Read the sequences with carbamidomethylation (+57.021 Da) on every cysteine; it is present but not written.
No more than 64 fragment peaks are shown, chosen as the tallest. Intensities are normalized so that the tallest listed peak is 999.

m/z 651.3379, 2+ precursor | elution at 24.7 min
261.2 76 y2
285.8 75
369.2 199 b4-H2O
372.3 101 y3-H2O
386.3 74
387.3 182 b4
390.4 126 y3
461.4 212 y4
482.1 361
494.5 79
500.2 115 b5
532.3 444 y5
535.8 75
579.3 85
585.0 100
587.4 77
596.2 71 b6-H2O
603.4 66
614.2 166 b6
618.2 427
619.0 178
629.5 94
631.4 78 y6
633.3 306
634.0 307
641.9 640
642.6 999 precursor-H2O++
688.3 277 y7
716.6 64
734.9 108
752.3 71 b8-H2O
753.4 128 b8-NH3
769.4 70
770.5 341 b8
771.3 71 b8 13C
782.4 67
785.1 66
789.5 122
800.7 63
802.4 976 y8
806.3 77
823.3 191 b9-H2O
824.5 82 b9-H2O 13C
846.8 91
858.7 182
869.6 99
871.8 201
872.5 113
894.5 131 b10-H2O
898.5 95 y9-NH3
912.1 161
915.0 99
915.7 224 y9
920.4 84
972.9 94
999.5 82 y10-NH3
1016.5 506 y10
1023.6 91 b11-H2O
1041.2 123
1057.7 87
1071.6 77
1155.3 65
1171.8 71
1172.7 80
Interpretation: DGLTINGVAAENK
Probability: 0.99
Modified residues: none
Molecular formula: C54H92N16O21
Monoisotopic mass: 1300.6623 Da
Error: -0.8 ppm
Explained intensity: 54%
Backbone bonds with an ion: 9 of 12
Cleavage: one end was not made by the enzyme
Residues the ladder does not order: D1-L3, N12-K13

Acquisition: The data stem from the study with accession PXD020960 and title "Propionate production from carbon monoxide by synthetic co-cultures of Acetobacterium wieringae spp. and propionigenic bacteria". Organisms in this study: Acetobacterium wieringae and Anaerotignum neopropionicum DSM 3847. The study asks how a synthetic co-culture of the carboxydotrophic acetogen Acetobacterium wieringae strain JM and the propionigenic Anaerotignum neopropionicum converts carbon monoxide into propionate. Co-cultures grown on CO with acetate were sampled for proteomics at the acetogenic phase (day 4) and at later propionigenic phases (days 11 and 15); gel lanes were cut into slices and measured separately. The protease used was trypsin. Peptides were fragmented with CID and the spectra were recorded on LTQ Orbitrap. The fragment scans are low resolution (about ±0.5 m/z).